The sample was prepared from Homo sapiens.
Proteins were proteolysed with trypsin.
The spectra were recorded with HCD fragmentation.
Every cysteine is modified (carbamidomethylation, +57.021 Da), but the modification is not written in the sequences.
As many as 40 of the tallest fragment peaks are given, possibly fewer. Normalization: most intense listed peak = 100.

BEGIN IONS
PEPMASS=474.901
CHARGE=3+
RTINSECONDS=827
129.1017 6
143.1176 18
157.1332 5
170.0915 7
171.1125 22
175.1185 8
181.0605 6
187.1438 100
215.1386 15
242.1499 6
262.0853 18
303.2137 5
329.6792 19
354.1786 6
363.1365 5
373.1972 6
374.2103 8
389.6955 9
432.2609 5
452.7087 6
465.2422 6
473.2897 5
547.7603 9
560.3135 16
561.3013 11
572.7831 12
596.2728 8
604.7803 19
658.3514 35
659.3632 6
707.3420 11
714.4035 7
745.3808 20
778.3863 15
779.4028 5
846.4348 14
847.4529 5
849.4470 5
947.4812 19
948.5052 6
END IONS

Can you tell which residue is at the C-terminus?
The residue is arginine (R).

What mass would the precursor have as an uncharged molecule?
Subtract 1.00728 from the m/z and multiply the result by 3: 1421.681 Da.

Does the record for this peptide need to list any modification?
Yes, specifically oxidation on M4.

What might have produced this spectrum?
TLNM[Oxidation]TTSPEEKR - 99%

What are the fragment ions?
{"175.1185": "y1 +R", "303.2137": "y2 +K", "432.2609": "y3 +E", "561.3013": "y4 +E", "658.3514": "y5 +P", "329.6792": "y5^2", "745.3808": "y6 +S", "373.1972": "y6^2", "846.4348": "y7 +T", "947.4812": "y8 +T", "547.7603": "y9^2 +M[Oxidation]", "604.7803": "y10^2 +N", "215.1386": "b2 +TL", "465.2422": "y8-H2O^2", "572.7831": "y10-CH4SO^2", "596.2728": "y10-NH3^2", "187.1438": "a2", "262.0853": "NM[Oxidation] internal"}

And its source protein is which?
GMP synthase [glutamine-hydrolyzing] (GMPS, P49915), residues 326 to 337.

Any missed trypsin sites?
n = 1; after K11.

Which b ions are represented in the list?
b2.

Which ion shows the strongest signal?
Peak m/z 187.1438 -> a2: the first 2 residues (TL), charge 1+, minus CO.